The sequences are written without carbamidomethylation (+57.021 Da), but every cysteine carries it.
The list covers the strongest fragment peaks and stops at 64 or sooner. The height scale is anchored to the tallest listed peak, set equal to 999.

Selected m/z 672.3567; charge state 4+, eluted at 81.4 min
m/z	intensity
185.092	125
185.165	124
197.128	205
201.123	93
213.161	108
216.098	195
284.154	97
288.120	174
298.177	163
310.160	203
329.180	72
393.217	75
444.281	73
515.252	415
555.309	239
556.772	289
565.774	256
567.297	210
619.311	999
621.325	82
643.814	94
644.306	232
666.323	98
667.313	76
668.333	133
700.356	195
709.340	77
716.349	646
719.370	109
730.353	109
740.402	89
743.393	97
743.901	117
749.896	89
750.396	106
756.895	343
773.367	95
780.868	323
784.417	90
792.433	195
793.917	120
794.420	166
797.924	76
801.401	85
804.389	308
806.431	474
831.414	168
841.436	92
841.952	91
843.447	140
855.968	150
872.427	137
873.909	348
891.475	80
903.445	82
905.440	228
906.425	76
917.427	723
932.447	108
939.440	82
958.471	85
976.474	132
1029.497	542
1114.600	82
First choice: TADLDKEVNKGDILVVATGQPEM[Oxidation]VK - 90%
Modified residues: oxidation on M23; Theoretical neutral mass: 2685.3895 Da; Explained intensity: 38%; Bonds covered: 12 of 24; Order taken from the database: T1-D3, L4-E7, N9-D12, G19-Q20, P21-E22, M23-K25
Ion assignments:
393.217,y3
619.311,y5
310.160,y5^2
804.389,y7
905.440,y8
976.474,y9
288.120,b3
773.367,b7
872.427,b8
643.814,b12^2
700.356,b13^2
756.895,b14^2
806.431,b15^2
855.968,b16^2
891.475,b17^2
555.309,y5-CH4SO
730.353,y6-NH3
841.436,y8-CH4SO
958.471,y9-H2O
749.896,y14-NH3^2
841.952,y16-H2O^2
797.924,b15-NH3^2
329.180,int VATG
750.396,y14-NH3^2+i

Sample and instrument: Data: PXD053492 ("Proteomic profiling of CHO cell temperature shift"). The sample was prepared from Cricetulus griseus. Sample details: strain: CHO-K1 (monoclonal antibody producing); material: cells; medium: SFM-II; treatment: 37 °C (no shift). Protein cleavage by trypsin. Which instrument and fragmentation? Orbitrap Eclipse and HCD.